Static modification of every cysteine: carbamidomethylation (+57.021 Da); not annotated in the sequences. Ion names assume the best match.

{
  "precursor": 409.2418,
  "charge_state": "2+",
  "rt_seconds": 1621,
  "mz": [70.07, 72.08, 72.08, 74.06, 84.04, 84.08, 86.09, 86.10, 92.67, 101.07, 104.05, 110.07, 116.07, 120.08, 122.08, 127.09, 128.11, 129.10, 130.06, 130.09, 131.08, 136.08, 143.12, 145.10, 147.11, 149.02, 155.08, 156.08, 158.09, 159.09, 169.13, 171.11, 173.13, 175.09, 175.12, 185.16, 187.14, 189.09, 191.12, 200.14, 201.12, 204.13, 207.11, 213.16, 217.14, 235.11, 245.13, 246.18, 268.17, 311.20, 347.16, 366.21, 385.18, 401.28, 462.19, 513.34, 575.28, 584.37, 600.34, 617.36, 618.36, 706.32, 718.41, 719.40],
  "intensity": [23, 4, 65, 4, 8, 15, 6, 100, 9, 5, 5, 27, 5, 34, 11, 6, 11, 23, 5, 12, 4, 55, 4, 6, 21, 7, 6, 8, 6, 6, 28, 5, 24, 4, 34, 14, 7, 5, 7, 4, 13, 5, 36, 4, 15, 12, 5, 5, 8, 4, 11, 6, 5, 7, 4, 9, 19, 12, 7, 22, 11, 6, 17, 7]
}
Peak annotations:
ion	m/z
L/I immonium	86.10
V immonium	72.08
y1	175.12
a2	173.13
y5	617.36
y6	718.41
b2	201.12
E-H2O immonium	84.04
y5-NH3	600.34
y3	401.28
y1-NH3	158.09
T immonium	74.06
Rank 1: VTSELLR
Estimated probability: 0.95
Mods: none | Formula: C35H64N10O12 | Error: -1.8 ppm | Bond coverage: 4 of 6 | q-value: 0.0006 | Measured neutral mass: 816.469 Da | Order taken from the database: S3-E4

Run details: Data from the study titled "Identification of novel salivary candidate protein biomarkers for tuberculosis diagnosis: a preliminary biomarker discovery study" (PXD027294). Species sampled: Homo sapiens. Saliva from people presenting with symptoms suggestive of tuberculosis was profiled by label-free shotgun proteomics to find candidate diagnostic protein biomarkers. Eleven confirmed TB cases were age-matched with eleven patients with other respiratory diseases, and pooled TB and non-TB samples were also run. Sample conditions: material: saliva. Digested with trypsin. The peptide ions were fragmented by HCD; the mass spectrometer was Q Exactive.